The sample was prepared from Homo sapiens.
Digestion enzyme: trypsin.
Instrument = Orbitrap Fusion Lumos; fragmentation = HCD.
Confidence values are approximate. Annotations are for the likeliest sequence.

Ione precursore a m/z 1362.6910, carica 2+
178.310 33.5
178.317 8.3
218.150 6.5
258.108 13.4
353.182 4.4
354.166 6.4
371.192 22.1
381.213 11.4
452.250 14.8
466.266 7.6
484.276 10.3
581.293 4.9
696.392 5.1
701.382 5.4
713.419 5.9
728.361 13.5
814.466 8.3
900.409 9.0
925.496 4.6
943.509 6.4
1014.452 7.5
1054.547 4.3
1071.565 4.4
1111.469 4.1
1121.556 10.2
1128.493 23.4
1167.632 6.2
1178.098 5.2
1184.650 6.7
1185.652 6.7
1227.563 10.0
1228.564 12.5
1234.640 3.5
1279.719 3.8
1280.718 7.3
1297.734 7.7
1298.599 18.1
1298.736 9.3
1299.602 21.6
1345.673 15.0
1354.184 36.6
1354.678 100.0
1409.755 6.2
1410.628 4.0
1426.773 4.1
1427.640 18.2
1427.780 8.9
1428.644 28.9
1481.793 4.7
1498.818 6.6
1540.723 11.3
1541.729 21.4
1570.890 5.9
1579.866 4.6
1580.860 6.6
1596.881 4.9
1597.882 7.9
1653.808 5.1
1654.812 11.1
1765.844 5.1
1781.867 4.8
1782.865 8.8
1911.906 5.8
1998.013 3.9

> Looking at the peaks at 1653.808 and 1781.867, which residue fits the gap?
Observed difference: 128.059. Matching residue: glutamine (Q). Residue mass: 128.059.

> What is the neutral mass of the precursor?
M = (m/z − 1.00728) × 2 = 2723.367 Da.

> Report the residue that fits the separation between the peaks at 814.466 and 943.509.
The match is glutamate (E): gap 129.043, residue mass 129.043.

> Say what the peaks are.
y2: 218.150
y3: 381.213
y4: 452.250
y5: 581.293
y6: 728.361
y8: 900.409
y9: 1014.452
y10: 1128.493
y11: 1227.563
y12: 1298.599
y13: 1427.640
y14: 1540.723
y15: 1653.808
y16: 1781.867
b2: 258.108
b3: 371.192
b4: 484.276
b6: 713.419
b7: 814.466
b8: 943.509
b9: 1071.565
b10: 1184.650
b11: 1297.734
b12: 1426.773
b14: 1596.881
y10-NH3: 1111.469
y13-NH3: 1410.628
b3-H2O: 353.182
b3-NH3: 354.166
b4-H2O: 466.266
b6-NH3: 696.392
b8-H2O: 925.496
b9-NH3: 1054.547
b10-NH3: 1167.632
b11-H2O: 1279.719
b11-NH3: 1280.718
b12-NH3: 1409.755
b14-NH3: 1579.866
p-NH3²⁺: 1354.184
b10 iso1: 1185.652
y11 iso1: 1228.564
b11 iso1: 1298.736
y12 iso1: 1299.602
p-NH3²⁺ iso1: 1354.678
y13 iso1: 1428.644
b14-NH3 iso1: 1580.860
b14 iso1: 1597.882
y16 iso1: 1782.865

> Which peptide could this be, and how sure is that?
QEIIKTTEQLIEAVNNGDFEAYAK
Confidence: firm
Next best: none in contention

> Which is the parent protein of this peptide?
Calcium/calmodulin-dependent protein kinase type II subunit beta (CAMK2B, Q13554), residues 536 to 559.